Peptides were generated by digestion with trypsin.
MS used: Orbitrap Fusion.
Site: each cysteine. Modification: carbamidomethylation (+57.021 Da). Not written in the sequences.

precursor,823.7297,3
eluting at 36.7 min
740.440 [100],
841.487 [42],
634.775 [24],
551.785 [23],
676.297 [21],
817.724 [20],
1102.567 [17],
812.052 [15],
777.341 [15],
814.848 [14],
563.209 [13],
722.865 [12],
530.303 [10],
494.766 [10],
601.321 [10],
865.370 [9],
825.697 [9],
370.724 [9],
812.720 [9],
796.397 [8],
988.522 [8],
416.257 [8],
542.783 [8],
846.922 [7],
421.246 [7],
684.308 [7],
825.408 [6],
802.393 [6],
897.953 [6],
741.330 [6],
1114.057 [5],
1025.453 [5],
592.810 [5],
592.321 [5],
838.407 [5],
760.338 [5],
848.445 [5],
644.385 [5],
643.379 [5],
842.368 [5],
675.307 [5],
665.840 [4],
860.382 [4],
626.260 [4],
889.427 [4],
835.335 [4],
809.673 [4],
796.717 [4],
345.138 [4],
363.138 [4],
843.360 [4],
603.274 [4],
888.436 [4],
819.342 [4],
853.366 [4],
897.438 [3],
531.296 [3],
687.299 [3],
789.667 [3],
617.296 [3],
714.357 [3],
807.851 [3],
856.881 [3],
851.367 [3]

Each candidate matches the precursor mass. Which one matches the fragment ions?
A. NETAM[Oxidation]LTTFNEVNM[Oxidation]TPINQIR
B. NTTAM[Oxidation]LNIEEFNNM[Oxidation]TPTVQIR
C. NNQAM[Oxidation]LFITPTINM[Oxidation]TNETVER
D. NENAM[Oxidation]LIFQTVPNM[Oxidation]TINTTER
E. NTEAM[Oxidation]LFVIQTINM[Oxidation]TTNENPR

Option: A; peptide: NETAM[Oxidation]LTTFNEVNM[Oxidation]TPINQIR. The b and y ion matches total 22 for A, 1 for B, 0 for C, 0 for D and 5 for E.

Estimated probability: 0.99
Peaks accounted for: 740.440 y6, 841.487 y7, 551.785 y9++, 676.297 b6, 817.724 precursor-H2O+++, 1102.567 y9, 777.341 b7, 563.209 b5, 722.865 y12++, 530.303 y4, 494.766 y8++, 601.321 y10++, 370.724 y6++, 796.397 y13++, 988.522 y8, 416.257 y3, 542.783 y9-H2O++, 846.922 y14++, 421.246 y7++, 802.393 precursor-CH4SO+++, 1025.453 b9, 592.810 y10-NH3++, 592.321 y10-H2O++, 838.407 y14-NH3++, 643.379 y5, 665.840 y11++, 860.382 b8-H2O, 345.138 b3, 888.436 y15-H2O++, 897.438 y15++, 714.357 y12-NH3++